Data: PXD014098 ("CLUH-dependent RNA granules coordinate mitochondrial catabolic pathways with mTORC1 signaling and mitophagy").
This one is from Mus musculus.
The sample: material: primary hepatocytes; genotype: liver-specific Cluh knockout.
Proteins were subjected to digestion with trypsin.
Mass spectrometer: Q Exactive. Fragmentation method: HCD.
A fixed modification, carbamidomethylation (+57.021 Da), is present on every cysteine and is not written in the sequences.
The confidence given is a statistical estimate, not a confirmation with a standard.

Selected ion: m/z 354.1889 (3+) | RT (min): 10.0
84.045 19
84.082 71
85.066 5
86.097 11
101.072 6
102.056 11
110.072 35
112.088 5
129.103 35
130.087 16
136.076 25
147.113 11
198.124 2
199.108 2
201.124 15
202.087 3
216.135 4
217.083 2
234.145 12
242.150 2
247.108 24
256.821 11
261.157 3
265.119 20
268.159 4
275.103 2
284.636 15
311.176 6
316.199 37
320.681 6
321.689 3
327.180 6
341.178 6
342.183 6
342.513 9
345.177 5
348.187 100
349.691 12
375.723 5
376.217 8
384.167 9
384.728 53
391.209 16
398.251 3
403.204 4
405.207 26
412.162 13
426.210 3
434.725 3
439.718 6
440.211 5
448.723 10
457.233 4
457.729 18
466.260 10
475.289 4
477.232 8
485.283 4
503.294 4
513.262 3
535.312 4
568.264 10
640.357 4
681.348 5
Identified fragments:
- y1, 147.113
- y2, 234.145
- y4, 475.289
- y5 2+, 316.199
- y6 2+, 384.728
- y6 3+, 256.821
- y7 2+, 466.260
- y7 3+, 311.176
- b7 2+, 457.729
- y1-H2O, 129.103
- y1-NH3, 130.087
- y2-H2O, 216.135
- y3-NH3, 345.177
- y6-H2O 2+, 375.723
- y6-NH3 2+, 376.217
- b2-H2O, 275.103
- b3-H2O, 412.162
- b4-H2O, 568.264
- b4-H2O 2+, 284.636
- b5-H2O, 681.348
- b5-H2O 2+, 341.178
- b6-H2O 2+, 405.207
- b7-H2O 2+, 448.723
- a1, 102.056
- a2, 265.119
- precursor-H2O 3+, 348.187
- internal-LQ, 242.150
- internal-RLQ, 398.251
- internal-YHR, 457.233
- internal-RLQS, 485.283
- internal-HRLQ, 535.312
- immonium E-H2O, 84.045
- immonium K-NH3, 84.082
- immonium L/I, 86.097
- immonium Q, 101.072
- immonium H, 110.072
- immonium R-NH3, 112.088
- immonium Y, 136.076
Sequence: EYHRLQSK
Estimated confidence: almost certain
Molecular formula: C46H73N15O14
Error: -1.2 ppm
Matched intensity: 79%
Protein match: Argininosuccinate synthase (Ass1, P16460)
Residues: 401-408
Organism: Mus musculus